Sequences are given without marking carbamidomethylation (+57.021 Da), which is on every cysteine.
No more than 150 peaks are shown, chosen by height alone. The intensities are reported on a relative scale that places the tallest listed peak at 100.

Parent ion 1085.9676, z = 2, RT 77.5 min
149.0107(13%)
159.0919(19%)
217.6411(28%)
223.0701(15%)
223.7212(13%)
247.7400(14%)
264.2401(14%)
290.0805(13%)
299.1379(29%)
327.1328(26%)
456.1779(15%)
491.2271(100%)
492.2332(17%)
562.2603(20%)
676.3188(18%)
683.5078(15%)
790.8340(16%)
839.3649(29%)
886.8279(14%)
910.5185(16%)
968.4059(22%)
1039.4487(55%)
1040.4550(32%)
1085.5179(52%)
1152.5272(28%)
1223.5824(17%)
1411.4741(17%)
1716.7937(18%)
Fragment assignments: 491.2271 [y(4)], 562.2603 [y(5)], 676.3188 [y(6)], 839.3649 [y(7)], 968.4059 [y(8)], 1039.4487 [y(9)], 1152.5272 [y(10)], 1223.5824 [y(11)], 327.1328 [b(2)], 456.1779 [b(3)], 299.1379 [a(2)], 492.2332 [y(4) M+1], 1040.4550 [y(9) M+1]
Ranking:
* YYETDEFAIAEYNAPCSK (0.99)
Calculated mass: 2169.9201 Da; Backbone bonds with an ion: 10 of 17; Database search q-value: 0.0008; Protein: Alpha-2-macroglobulin (A2M, P01023); Species: Homo sapiens; Observed mass: 2169.921 Da; Specificity: one end was not made by the enzyme; Order not fixed by the main ion series: T4-F7, P15-K18

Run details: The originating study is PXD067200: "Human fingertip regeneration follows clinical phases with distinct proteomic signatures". The sample was taken from Homo sapiens. Sample details: material: wound fluid; clinical group: fingertip amputation wound; treatment: silicone finger cap. Protease: trypsin. Source instrument: Q Exactive HF.